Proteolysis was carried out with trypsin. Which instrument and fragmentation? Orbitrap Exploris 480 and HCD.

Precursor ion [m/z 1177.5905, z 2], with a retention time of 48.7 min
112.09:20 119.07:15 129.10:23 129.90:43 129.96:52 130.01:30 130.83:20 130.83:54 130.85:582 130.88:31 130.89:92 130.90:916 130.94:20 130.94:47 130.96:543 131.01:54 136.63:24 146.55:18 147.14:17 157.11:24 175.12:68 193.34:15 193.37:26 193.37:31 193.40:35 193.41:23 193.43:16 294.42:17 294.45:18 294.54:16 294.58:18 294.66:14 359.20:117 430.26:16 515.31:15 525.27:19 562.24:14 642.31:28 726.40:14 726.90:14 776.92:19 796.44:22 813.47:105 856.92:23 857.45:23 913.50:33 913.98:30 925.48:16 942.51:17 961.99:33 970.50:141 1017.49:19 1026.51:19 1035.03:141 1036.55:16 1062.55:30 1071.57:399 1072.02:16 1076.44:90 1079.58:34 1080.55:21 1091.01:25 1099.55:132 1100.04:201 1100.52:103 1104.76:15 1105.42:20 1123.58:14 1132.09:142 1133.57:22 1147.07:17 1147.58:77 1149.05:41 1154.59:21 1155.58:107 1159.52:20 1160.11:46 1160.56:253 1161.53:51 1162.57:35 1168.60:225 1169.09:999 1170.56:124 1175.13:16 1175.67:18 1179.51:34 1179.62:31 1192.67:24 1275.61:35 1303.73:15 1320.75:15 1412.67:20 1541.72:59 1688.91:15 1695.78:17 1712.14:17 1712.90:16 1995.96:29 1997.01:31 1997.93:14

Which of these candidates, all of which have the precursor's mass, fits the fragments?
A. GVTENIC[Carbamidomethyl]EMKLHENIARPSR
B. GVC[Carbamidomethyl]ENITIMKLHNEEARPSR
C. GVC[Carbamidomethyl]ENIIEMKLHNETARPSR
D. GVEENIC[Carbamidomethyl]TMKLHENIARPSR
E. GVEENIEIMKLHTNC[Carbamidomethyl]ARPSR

Selected: D, GVEENIC[Carbamidomethyl]TMKLHENIARPSR. b and y ions matched: 14 for A, 5 for B, 5 for C, 18 for D and 11 for E.

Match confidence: 99%
Labelled peaks: 175.12 (y_1 +R), 359.20 (y_3 +PS), 515.31 (y_4 +R), 813.47 (y_7 +NIA), 942.51 (y_8 +E), 1079.58 (y_9 +H), 1192.67 (y_10 +L), 1320.75 (y_11 +K), 726.40 (y_12++ +M), 776.92 (y_13++ +T), 970.50 (y_16++ +NIC[Carbamidomethyl]), 1035.03 (y_17++ +E), 1099.55 (y_18++ +E), 642.31 (b_6), 1275.61 (b_11), 1412.67 (b_12 +H), 1541.72 (b_13 +E), 1995.96 (b_17), 157.11 (y_1-H2O), 796.44 (y_7-NH3), 925.48 (y_8-NH3), 1062.55 (y_9-NH3), 1303.73 (y_11-NH3), 961.99 (y_16-NH3++), 1026.51 (y_17-NH3++), 129.10 (a_2), 1168.60 (p-H2O++), 1169.09 (p-NH3++), 112.09 (Imm-R-NH3), 726.90 (y_12++ M+1)